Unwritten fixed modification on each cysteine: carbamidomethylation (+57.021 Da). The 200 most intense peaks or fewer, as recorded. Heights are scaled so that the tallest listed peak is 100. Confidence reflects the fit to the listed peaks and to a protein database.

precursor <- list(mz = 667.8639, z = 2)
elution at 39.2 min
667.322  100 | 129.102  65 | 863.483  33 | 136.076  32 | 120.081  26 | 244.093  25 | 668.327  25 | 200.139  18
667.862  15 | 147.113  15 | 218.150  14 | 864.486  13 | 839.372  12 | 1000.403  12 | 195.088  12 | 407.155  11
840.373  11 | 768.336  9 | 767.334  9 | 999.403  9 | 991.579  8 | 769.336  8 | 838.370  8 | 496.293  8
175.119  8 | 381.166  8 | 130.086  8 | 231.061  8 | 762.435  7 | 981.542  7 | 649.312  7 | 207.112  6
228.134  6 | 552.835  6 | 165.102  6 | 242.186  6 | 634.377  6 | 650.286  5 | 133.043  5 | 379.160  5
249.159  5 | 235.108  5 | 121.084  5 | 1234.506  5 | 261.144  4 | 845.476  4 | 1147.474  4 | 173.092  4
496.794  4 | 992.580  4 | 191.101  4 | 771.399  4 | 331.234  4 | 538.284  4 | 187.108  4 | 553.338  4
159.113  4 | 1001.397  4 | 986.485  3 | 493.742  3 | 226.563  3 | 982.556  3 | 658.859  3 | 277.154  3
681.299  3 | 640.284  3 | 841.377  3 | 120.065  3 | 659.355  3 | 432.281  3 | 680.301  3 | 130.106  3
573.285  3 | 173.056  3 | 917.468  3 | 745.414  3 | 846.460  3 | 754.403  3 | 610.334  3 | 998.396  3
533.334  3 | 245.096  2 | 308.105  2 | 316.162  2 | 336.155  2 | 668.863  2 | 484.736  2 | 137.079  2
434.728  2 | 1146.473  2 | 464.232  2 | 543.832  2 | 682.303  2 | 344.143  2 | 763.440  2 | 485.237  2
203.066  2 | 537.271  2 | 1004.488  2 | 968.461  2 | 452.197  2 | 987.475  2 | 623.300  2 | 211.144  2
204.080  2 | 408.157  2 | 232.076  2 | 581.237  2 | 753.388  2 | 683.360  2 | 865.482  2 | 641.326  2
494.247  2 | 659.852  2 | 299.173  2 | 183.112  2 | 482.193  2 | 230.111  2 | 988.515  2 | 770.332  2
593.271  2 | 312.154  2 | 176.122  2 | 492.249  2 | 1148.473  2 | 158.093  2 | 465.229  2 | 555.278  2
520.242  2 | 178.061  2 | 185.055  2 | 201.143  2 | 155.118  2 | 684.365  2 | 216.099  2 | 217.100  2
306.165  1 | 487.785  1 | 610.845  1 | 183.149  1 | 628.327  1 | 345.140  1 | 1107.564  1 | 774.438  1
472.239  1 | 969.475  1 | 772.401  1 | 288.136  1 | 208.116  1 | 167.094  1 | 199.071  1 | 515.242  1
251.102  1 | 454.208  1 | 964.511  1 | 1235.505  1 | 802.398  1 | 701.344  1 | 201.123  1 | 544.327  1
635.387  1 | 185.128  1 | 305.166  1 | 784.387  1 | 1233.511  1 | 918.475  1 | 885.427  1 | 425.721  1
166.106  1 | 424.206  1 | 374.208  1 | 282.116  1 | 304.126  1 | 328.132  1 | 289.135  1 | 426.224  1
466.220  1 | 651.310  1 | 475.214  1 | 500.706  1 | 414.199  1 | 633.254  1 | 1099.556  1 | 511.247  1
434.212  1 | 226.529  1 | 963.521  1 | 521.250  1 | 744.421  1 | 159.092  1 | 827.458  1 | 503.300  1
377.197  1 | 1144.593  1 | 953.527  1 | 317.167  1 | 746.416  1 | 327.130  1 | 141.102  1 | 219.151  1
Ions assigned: y1 +K = 147.113, y2 +A = 218.150, y3 +L = 331.234, y4 +T = 432.281, y5 +T = 533.334, y6 +T = 634.377, y7 +Q = 762.435, y8 +T = 863.483, y9 +K = 991.579, y9++ = 496.293, y10++ +L = 552.835, b2 +DD = 231.061, b3 +L = 344.143, b4 +K = 472.239, b5 +T = 573.285, b6 +Q = 701.344, b7 +T = 802.398, b9 +TT = 1004.488, y1-H2O = 129.102, y1-NH3 = 130.086, y2-H2O = 200.139, y2-NH3 = 201.123, y7-H2O = 744.421, y7-NH3 = 745.414, y8-H2O = 845.476, y8-NH3 = 846.460, y10-H2O++ = 543.832, y10-NH3++ = 544.327, b5-H2O = 555.278, b7-H2O = 784.387, b8-H2O = 885.427, b9-H2O = 986.485, b9-H2O++ = 493.742, b10-H2O = 1099.556, a2 = 203.066, p-H2O++ = 658.859, p++ = 667.862, y1-H2O isotope = 130.106, y2-H2O isotope = 201.143, y2 isotope = 219.151, b9-H2O++ isotope = 494.247, y9++ isotope = 496.794, y10++ isotope = 553.338, p-H2O++ isotope = 659.355, p-H2O++ 2nd isotope = 659.852, y7-NH3 isotope = 746.416, y7 isotope = 763.440, y8 isotope = 864.486, y8 2nd isotope = 865.482, y9 isotope = 992.580
Peptide candidates:
  DDLKTQTTTLAK (prob. 0.99)
PTMs: none; Chemical formula: C56H99N15O22; Calculated monoisotopic mass: 1333.7089 Da; Precursor mass error: +3.2 ppm; Order taken from the database: none

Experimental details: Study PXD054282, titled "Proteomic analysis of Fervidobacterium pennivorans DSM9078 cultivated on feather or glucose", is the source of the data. The sample analysed here came from Fervidobacterium pennivorans DSM 9078. The sample: strain: DSM 9078; genome: CP003260. The protease here was trypsin. MS used: Orbitrap Exploris 480.